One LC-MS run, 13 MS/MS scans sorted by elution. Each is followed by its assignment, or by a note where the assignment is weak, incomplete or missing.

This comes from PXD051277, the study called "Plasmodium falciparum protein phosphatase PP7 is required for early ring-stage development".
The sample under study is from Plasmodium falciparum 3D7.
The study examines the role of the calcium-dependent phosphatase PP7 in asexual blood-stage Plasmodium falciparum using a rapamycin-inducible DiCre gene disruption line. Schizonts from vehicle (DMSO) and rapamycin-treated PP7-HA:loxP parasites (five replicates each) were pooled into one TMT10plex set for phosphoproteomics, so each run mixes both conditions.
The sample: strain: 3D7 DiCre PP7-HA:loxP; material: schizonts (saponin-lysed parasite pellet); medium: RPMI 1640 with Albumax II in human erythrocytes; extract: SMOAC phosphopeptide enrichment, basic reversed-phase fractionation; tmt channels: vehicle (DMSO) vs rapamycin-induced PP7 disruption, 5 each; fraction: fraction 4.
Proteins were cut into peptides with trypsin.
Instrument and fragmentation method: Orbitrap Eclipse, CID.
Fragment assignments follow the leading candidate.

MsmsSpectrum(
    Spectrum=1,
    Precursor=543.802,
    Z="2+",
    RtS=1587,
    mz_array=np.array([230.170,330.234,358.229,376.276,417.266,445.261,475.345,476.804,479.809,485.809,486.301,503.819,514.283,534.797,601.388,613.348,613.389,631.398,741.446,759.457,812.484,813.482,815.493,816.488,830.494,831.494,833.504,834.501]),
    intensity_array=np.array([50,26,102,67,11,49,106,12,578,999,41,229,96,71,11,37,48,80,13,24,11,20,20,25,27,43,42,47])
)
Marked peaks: 230.17 [cleaved tag], 417.27 [a2], 445.26 [b2], 514.28 [b3-H2O], 534.80 [precursor-H2O²⁺]
Candidates: {"(+229.16)-TNSRSHR": 0.25}
Measured neutral mass: 1085.589 Da

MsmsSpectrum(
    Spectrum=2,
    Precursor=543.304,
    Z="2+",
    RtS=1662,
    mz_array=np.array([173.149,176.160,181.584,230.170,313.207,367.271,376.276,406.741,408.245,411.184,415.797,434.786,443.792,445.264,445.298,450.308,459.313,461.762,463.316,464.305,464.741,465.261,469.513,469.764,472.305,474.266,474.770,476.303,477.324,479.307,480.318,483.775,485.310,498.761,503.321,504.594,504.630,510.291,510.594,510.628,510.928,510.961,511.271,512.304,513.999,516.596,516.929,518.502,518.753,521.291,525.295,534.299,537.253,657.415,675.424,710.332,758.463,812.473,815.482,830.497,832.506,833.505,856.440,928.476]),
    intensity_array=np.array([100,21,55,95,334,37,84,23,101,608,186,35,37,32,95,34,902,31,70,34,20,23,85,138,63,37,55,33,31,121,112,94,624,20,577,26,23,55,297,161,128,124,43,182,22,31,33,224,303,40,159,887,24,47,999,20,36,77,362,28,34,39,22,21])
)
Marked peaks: no assignments
Candidates: no reliable match
Measured neutral mass: 1084.593 Da

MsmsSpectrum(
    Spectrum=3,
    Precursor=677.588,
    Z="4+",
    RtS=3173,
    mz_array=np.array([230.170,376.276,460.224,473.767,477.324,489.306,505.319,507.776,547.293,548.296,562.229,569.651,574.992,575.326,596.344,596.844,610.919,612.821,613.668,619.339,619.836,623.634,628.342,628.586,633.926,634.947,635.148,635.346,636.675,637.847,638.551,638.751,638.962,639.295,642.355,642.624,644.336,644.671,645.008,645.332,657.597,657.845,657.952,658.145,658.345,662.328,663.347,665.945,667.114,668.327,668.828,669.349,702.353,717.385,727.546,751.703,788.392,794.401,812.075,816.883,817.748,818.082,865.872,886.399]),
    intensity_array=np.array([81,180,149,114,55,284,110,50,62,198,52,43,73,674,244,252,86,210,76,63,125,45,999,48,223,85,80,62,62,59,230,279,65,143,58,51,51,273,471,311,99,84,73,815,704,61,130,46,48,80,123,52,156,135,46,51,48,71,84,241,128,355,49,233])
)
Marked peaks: 230.17 [cleaved tag], 376.28 [y1], 460.22 [b2], 489.31 [y4²⁺], 505.32 [y2], 575.33 [y8³⁺], 613.67 [y9³⁺], 702.35 [b4], 788.39 [y13³⁺], 816.88 [b10-H3PO4²⁺], 865.87 [b10²⁺], 886.40 [b6-H3PO4]
Candidates: {"(+229.16)-DDIES(+79.97)DNK(+229.16)C(+57.02)DK(+229.16)DEK(+229.16)": 0.85}
Theoretical neutral mass: 2706.3231 Da | Explained intensity: 21% | Backbone bonds with an ion: 8 of 13 | Measured neutral mass: 2706.323 Da

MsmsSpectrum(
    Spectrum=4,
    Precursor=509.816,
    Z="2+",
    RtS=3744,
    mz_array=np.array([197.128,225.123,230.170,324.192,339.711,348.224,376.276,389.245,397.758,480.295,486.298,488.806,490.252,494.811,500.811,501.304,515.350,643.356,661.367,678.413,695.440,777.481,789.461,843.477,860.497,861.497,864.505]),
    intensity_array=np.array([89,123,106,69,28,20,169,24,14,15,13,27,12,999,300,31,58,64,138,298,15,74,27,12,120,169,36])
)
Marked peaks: no assignments
Candidates: unidentified
Measured neutral mass: 1017.617 Da

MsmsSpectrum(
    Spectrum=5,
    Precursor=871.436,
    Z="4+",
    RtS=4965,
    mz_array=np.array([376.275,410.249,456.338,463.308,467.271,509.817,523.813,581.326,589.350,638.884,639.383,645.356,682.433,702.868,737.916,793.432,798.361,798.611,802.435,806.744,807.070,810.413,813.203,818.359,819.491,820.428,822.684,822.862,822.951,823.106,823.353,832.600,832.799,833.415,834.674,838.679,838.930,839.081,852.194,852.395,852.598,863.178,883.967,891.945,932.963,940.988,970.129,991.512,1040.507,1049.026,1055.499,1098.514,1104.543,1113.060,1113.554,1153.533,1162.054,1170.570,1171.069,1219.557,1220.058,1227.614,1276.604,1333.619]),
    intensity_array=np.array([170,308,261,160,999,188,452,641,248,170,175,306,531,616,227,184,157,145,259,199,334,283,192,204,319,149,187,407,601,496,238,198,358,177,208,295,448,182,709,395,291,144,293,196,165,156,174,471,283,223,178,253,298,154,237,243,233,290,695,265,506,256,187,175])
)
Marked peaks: no assignments
Candidates: unassigned
Measured neutral mass: 3481.715 Da

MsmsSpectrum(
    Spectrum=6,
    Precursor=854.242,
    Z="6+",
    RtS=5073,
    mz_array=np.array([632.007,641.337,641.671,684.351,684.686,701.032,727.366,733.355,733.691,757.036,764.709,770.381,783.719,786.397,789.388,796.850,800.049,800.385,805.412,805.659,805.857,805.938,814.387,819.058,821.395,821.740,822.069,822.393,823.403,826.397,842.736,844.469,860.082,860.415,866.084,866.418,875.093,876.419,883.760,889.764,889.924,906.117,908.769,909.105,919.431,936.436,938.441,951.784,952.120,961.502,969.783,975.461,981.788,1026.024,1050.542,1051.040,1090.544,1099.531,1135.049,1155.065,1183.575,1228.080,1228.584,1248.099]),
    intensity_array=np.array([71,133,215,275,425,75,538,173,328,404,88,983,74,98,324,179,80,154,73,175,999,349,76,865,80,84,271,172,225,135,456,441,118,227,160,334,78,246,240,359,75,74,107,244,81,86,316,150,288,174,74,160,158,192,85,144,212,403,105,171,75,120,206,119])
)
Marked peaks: no assignments
Candidates: none found
Measured neutral mass: 5119.408 Da

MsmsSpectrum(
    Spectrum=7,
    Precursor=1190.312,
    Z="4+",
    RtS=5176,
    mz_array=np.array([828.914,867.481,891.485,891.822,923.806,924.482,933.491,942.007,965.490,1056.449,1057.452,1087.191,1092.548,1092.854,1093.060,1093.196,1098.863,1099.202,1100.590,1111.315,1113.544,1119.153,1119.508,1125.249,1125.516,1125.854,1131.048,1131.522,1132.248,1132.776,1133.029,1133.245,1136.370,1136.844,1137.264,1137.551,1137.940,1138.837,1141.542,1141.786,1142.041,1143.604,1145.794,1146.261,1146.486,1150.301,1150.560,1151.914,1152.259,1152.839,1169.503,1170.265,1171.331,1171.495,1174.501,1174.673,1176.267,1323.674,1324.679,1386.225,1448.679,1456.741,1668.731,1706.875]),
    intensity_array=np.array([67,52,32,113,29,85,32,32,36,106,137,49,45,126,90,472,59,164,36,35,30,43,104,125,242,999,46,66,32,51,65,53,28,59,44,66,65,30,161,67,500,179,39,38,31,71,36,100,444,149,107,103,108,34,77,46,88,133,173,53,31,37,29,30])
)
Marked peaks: no assignments
Candidates: unidentified
Measured neutral mass: 4757.219 Da

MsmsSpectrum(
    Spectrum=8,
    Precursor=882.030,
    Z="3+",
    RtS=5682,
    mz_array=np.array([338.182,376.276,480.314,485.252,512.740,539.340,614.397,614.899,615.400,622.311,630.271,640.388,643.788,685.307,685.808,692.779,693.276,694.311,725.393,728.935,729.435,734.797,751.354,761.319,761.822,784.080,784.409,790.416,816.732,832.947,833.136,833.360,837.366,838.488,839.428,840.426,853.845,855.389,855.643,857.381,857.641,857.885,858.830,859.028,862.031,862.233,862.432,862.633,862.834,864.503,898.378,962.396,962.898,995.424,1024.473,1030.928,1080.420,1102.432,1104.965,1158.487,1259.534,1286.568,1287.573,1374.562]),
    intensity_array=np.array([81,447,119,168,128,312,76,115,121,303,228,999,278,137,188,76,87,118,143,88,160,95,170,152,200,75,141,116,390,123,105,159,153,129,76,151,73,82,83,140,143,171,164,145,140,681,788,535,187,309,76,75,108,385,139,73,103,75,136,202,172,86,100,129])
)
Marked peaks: 338.18 [y2], 480.31 [b2], 485.25 [y3], 512.74 [b7-H3PO4²⁺], 622.31 [y4], 630.27 [y9²⁺], 643.79 [b9-H3PO4²⁺], 692.78 [b9²⁺], 693.28 [b9²⁺+i], 694.31 [b10-H3PO4²⁺], 725.39 [b4], 751.35 [y5], 761.32 [y11²⁺], 761.82 [y11²⁺+i], 833.36 [b12-H3PO4²⁺], 840.43 [b5], 962.40 [b14-H3PO4²⁺], 962.90 [b14-H3PO4²⁺+i], 995.42 [y7], 1024.47 [b7-H3PO4], 1030.93 [b15-H3PO4²⁺], 1158.49 [y8], 1259.53 [y9], 1286.57 [b9-H3PO4], 1287.57 [b9-H3PO4+i], 1374.56 [y10]
Candidates: {"(+229.16)-LHMNDS(+79.97)DFDTYDEEHFYR isolated at M+1": 0.90}
Theoretical neutral mass: 2642.0624 Da | Explained intensity: 33% | Backbone bonds with an ion: 12 of 17 | Measured neutral mass: 2643.068 Da (M+1 peak)

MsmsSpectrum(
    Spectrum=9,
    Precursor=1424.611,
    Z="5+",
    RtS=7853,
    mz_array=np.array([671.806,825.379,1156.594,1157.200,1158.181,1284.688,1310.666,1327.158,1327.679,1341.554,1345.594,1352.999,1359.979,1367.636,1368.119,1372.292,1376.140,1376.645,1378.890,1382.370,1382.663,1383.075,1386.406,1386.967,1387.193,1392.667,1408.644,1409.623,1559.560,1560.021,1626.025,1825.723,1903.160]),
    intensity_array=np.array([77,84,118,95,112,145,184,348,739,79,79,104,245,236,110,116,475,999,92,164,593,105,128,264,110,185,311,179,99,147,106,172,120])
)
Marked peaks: no assignments
Candidates: not identified
Measured neutral mass: 7118.019 Da

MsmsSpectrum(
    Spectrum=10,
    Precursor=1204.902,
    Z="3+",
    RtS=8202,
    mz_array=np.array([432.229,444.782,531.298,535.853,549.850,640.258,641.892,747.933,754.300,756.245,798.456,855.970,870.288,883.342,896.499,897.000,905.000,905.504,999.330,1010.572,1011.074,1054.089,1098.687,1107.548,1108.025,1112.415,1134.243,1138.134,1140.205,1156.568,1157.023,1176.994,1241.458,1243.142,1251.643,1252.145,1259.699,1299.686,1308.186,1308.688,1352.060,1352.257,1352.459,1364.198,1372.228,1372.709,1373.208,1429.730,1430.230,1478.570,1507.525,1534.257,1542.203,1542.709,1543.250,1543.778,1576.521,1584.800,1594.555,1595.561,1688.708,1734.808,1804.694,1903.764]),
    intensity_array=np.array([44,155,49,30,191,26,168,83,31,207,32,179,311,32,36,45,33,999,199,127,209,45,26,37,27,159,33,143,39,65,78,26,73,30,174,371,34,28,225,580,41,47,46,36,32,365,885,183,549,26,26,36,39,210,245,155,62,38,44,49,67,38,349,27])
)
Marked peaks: no assignments
Candidates: unidentified
Measured neutral mass: 3611.684 Da

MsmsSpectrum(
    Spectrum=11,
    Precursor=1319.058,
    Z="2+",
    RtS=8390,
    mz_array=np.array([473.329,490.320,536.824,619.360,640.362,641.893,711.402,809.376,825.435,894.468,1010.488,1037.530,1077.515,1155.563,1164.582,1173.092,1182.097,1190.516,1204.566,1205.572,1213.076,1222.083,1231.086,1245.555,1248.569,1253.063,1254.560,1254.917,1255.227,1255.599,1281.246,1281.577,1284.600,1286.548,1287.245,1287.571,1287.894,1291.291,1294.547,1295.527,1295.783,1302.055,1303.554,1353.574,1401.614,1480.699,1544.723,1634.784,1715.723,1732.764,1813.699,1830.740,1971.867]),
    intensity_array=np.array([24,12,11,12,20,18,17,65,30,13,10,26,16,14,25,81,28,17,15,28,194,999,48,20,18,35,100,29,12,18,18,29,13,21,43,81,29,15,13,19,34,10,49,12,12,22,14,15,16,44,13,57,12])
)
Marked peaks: no assignments
Candidates: no reliable match
Measured neutral mass: 2636.101 Da

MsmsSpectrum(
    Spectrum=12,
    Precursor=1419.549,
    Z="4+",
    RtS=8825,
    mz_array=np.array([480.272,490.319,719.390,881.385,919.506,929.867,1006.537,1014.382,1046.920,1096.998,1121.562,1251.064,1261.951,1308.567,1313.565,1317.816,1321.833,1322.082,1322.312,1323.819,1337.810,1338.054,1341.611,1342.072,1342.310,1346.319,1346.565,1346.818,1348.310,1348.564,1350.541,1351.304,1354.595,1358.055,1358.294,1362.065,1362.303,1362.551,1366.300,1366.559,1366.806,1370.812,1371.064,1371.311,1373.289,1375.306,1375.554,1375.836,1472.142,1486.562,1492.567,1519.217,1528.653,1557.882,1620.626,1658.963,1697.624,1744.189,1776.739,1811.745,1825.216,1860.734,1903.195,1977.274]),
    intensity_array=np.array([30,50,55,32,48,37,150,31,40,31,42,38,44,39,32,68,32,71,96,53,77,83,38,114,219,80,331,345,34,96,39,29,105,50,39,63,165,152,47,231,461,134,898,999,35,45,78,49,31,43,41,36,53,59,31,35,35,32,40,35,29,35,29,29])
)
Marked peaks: no assignments
Candidates: no reliable match
Measured neutral mass: 5674.167 Da

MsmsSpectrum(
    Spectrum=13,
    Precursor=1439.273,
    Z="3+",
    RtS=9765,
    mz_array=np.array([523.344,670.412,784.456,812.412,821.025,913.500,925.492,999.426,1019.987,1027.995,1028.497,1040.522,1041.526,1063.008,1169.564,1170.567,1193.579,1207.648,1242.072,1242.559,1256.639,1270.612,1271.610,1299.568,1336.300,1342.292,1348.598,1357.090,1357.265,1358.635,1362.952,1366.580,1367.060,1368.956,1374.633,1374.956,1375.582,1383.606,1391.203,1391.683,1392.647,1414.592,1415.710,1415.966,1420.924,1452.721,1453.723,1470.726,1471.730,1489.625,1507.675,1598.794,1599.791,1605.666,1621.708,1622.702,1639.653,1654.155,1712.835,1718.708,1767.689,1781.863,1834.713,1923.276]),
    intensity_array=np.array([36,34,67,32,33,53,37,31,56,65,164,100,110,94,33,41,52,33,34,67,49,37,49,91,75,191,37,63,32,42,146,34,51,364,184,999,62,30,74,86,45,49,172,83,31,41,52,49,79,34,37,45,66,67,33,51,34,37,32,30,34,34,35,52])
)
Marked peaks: no assignments
Candidates: no peptide assigned
Measured neutral mass: 4314.797 Da